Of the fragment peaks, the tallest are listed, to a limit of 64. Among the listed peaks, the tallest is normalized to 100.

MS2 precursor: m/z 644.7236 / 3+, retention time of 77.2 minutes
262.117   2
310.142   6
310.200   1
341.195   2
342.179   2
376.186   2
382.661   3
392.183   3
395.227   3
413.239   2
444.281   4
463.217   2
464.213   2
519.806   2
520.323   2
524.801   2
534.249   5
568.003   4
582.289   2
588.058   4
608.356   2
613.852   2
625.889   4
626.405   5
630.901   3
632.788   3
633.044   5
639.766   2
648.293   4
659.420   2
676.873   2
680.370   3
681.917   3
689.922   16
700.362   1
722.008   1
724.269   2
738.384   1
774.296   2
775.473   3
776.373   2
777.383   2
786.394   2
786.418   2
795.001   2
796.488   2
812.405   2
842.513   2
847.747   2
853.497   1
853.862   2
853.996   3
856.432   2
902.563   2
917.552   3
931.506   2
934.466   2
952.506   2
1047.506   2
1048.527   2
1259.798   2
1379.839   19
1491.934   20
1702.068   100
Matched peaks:
mz,ion
310.142,b3-H2O
444.281,y4
625.889,y11²⁺
689.922,y12²⁺
842.513,y15-H2O²⁺
1491.934,y13
1702.068,y15
Leading candidate: ETPLIQVIDRPILPLSK
ID confidence: 0.90
Alternative assignments: n/a
Modified residues: none | Formula: C89H154N22O25 | Calculated monoisotopic mass: 1931.1455 Da | Mass error: +1.8 ppm | Share of listed intensity explained: 51% | From protein: Lipopolysaccharide biosynthesis protein (Fjoh_0352, A5FN30) | Position in protein: 305-321
Likely interfering peptide: YKGLEFFGTIELASGGDK (3+), giving y5 463.217, y6 534.249, b6 738.384, y8 776.373

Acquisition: Sampled organism(s): Flavobacterium johnsoniae. Experimental condition: medium: CYE medium. The protease here was trypsin. Data were collected on timsTOF Pro.